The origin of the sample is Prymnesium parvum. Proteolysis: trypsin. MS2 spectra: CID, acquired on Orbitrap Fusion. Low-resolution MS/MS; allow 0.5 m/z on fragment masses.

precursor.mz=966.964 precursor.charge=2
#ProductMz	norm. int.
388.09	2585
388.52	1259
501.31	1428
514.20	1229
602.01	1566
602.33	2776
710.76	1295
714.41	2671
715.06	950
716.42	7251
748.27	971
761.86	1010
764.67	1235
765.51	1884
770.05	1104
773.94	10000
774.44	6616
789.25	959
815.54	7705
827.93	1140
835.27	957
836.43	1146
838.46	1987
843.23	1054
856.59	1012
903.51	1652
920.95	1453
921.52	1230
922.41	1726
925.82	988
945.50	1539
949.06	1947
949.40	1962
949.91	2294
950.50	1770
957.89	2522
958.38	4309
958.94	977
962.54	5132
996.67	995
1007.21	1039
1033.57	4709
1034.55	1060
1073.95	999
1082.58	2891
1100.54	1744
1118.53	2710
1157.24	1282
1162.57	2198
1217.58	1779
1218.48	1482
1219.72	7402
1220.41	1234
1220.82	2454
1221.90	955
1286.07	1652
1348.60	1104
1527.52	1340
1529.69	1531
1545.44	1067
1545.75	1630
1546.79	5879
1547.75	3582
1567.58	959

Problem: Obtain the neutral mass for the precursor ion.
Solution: In daltons, 1931.913, from (m/z − 1.00728) × 2.

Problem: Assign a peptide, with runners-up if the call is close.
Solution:
- GEAEPTEGEAFVNTIVNR: 99%

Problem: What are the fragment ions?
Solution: y3 (388.09), y4 (501.31), y5 (602.33), b7 (714.41), y6 (716.42), y14++ (773.94), y7 (815.54), y15++ (838.46), y8-NH3 (945.50), prec-H2O++ (958.38), y8 (962.54), y9 (1033.57), y9 M+1 (1034.55), b11-H2O (1100.54), b11 (1118.53), y10 (1162.57), b12 (1217.58), b12 M+1 (1218.48), y11 (1219.72), y12 (1348.60), y14-NH3 (1529.69), b15 (1545.75), y14 (1546.79), y14 M+1 (1547.75)

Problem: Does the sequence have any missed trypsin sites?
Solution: No site was missed.

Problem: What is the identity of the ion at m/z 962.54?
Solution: The ion y8 accounts for m/z 962.54: the last 8 residues (FVNTIVNR), charge 1+.